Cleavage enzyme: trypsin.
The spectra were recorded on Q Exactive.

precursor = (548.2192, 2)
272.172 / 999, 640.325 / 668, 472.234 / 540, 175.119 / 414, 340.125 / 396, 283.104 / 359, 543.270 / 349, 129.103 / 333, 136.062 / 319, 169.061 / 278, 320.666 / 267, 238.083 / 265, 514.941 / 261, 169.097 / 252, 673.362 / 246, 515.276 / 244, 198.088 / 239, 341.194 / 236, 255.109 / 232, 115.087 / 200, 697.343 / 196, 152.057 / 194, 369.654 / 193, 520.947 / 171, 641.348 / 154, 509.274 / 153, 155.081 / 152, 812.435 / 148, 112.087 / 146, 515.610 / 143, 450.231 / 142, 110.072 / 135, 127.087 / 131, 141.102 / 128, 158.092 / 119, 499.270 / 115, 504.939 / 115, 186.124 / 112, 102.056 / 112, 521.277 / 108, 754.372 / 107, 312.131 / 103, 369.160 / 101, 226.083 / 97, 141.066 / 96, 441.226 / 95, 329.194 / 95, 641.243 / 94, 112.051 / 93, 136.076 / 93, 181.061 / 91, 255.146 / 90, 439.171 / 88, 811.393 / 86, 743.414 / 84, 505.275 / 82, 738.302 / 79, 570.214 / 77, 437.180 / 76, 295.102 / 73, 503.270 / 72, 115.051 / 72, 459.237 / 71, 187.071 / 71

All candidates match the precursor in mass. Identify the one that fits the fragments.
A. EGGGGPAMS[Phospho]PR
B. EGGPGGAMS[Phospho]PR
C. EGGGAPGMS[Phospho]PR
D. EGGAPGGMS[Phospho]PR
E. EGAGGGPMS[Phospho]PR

EGGGGPAMS[Phospho]PR, labeled A.

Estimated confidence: 0.99
Labelled peaks: 102.056 (a1), 112.087 (immonium R-NH3), 115.051 (int. GG), 127.087 (int. GP-CO), 141.102 (int. PA-CO), 155.081 (int. GP), 158.092 (y1-NH3), 169.061 (b2-H2O), 169.097 (int. PA), 175.119 (y1), 187.071 (b2), 226.083 (b3-H2O), 255.146 (y2-NH3), 272.172 (y2), 283.104 (b4-H2O), 320.666 (y6-H3PO4(2+)), 340.125 (b5-H2O), 341.194 (y3-H3PO4), 369.654 (y6(2+)), 437.180 (b6-H2O), 439.171 (y3), 472.234 (y4-H3PO4), 543.270 (y5-H3PO4), 570.214 (y4), 640.325 (y6-H3PO4), 641.243 (y5), 697.343 (y7-H3PO4), 738.302 (y6), 754.372 (y8-H3PO4), 811.393 (y9-H3PO4)